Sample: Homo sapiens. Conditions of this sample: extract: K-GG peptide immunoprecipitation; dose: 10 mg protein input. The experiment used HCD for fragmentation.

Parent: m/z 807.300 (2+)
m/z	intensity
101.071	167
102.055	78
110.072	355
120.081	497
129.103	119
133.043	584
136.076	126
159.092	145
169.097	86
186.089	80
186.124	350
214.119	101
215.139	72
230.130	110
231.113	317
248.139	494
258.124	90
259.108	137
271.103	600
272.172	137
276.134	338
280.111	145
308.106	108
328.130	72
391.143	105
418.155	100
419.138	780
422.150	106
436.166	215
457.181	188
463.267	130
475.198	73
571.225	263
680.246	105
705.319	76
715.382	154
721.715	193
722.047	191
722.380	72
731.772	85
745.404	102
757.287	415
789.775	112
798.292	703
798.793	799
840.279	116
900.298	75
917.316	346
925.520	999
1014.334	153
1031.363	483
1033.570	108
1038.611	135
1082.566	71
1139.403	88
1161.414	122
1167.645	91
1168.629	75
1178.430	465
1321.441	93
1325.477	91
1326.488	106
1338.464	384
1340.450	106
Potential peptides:
  QFC(+57.02)FNC(+57.02)GENWHD, probability 0.99
Mods: carbamidomethylation on C3 and carbamidomethylation on C6; Formula: C69H88N20O22S2; Protein: E3 ubiquitin-protein ligase ARIH1 (ARIH1, Q9Y4X5); Location: 302-313; Precursor neutral mass: 1612.585 Da; Order taken from the database: Q1-F2, G7-E8, H11-D12
Matched peaks: 101.071 a1, 102.055 E immonium, 110.072 H immonium, 120.081 F immonium, 133.043 C(cam) immonium, 159.092 W immonium, 248.139 a2, 258.124 b2-H2O, 259.108 b2-NH3, 271.103 y2, 276.134 b2, 280.111 int FC(+57.02)-CO, 308.106 int FC(+57.02), 418.155 b3-H2O, 419.138 b3-NH3, 422.150 int C(+57.02)FN, 436.166 b3, 457.181 y3, 571.225 y4, 680.246 b5-NH3, 731.772 b11-H2O++, 757.287 y6, 798.292 precursor-H2O++, 798.793 precursor-NH3++, 840.279 b6-NH3, 900.298 y7-NH3, 917.316 y7, 1014.334 y8-NH3, 1031.363 y8, 1139.403 b9-H2O, 1161.414 y9-NH3, 1178.430 y9, 1321.441 y10-NH3, 1325.477 b10-H2O, 1326.488 b10-H2O 13C, 1338.464 y10